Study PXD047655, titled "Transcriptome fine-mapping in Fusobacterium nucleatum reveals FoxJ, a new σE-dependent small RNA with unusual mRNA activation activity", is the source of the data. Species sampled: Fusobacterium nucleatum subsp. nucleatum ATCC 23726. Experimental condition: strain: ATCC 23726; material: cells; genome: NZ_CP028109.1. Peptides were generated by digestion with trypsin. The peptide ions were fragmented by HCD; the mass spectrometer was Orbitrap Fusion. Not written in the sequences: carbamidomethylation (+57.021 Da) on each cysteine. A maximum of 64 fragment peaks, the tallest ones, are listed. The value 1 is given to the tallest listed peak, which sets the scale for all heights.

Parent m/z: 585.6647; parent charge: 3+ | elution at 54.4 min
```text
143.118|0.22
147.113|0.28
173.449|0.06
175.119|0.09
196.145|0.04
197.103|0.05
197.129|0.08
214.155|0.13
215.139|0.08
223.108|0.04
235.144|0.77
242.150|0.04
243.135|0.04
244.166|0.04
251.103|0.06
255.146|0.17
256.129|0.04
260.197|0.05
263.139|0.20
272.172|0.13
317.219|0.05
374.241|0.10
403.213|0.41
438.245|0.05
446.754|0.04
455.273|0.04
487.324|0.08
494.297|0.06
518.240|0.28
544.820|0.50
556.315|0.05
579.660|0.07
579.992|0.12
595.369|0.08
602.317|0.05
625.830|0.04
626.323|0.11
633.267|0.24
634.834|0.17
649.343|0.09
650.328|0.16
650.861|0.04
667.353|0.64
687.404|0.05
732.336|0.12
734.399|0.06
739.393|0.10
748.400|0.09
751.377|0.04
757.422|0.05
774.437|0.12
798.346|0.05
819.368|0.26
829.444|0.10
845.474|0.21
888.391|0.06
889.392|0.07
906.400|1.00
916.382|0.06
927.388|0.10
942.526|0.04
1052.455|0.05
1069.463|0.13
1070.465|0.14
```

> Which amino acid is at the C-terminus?
Lysine, symbol K.

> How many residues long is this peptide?
Length: 17 residues.

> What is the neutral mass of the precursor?
Multiplying (m/z − 1.00728) by 3 gives a neutral mass of 1753.972 Da.

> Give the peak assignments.
147.113,y1 +K
260.197,y2 +I
317.219,y3 +G
374.241,y4 +G
487.324,y5 +L
244.166,y5^2
687.404,y7 +AE
774.437,y8 +S
845.474,y9 +A
494.297,y10^2 +K[Methyl]
544.820,y11^2 +T
650.861,y13^2 +PD
757.422,y15^2 +GR
242.150,b2 +QI
455.273,b4 +GR
667.353,b6 +PD
634.834,b12^2
748.400,b15^2 +LGG
438.245,b4-NH3
649.343,b6-H2O
650.328,b6-NH3
751.377,b7-NH3
446.754,b8-H2O^2
625.830,b12-H2O^2
626.323,b12-NH3^2
739.393,b15-H2O^2
214.155,a2
579.660,precursor-H2O^3
579.992,precursor-NH3^3

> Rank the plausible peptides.
#1 QIGRPDTK[Methyl]ASAELGGIK (probable, 90%)

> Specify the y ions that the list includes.
y1, y2, y3, y4, y5, y7, y8, y9, y10, y11, y13 and y15.

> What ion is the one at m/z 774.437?
What appears at m/z 774.437 is y8, namely the last 8 residues (SAELGGIK), charge 1+.